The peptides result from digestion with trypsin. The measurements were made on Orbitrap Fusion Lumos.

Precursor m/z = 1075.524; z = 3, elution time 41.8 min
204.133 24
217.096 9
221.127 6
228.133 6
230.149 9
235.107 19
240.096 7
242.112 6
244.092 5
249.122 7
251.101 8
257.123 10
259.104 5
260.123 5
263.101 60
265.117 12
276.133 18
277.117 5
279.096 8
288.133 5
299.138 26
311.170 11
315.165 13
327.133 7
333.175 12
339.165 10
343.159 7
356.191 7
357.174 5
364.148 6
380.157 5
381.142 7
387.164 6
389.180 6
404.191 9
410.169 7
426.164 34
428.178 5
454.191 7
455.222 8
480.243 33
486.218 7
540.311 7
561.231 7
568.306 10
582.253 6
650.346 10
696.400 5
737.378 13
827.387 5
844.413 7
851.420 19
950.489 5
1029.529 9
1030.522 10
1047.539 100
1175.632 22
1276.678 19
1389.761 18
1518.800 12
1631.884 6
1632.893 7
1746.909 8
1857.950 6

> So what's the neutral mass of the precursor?
Result 3223.550 Da; calc: (m/z − 1.00728) × 3.

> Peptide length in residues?
The peptide is 28 residues long.

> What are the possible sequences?
FDYYTGTFQQVQDLELTKPVNSGIFEGK (99%)

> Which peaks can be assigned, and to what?
1047.539 -> y_10+, 263.101 -> b_2+, 426.164 -> b_3+, 480.243 -> y_4+, 299.138 -> internal YY-CO, 204.133 -> y_2+, 1175.632 -> y_11+, 851.420 -> y_8+, 1276.678 -> y_12+, 235.107 -> a_2+, 1389.761 -> y_13+, 276.133 -> internal FQ, 737.378 -> y_7+, 315.165 -> y_3-H2O+, 333.175 -> y_3+, 1518.800 -> y_14+, 265.117 -> internal YT, 311.170 -> internal PVN, 257.123 -> internal QQ, 568.306 -> internal PVNSGI, 650.346 -> y_6+, 1030.522 -> y_10-NH3+, 1029.529 -> y_10-H2O+, 404.191 -> internal FQQ, 230.149 -> internal TK, 251.101 -> internal DY-CO, 1746.909 -> y_16+, 455.222 -> internal PVNSG, 279.096 -> internal DY, 343.159 -> internal VQD, 327.133 -> internal YY, 356.191 -> internal QQV, 1632.893 -> y_15+ M+1, 486.218 -> internal QDLE, 410.169 -> internal YYT-H2O, 249.122 -> internal TF, 221.127 -> internal TF-CO, 1857.950 -> y_17-NH3+, 1631.884 -> y_15+, 242.112 -> internal TGT-H2O, 228.133 -> internal QV, 259.104 -> internal NSG, 244.092 -> internal QD, 260.123 -> internal TGT, 357.174 -> internal QDL, 277.117 -> internal FE, 950.489 -> y_9+, 428.178 -> internal YYT

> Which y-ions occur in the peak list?
y2, y3, y4, y6, y7, y8, y9, y10, y11, y12, y13, y14, y15 and y16.

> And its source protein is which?
beta-N-acetylhexosaminidase (Fjoh_0674, A5FM67), residues 630 to 657.

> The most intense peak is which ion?
The signal at m/z 1047.539 is annotated y_10+: the last 10 residues (PVNSGIFEGK), charge 1+.

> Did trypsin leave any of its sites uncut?
None.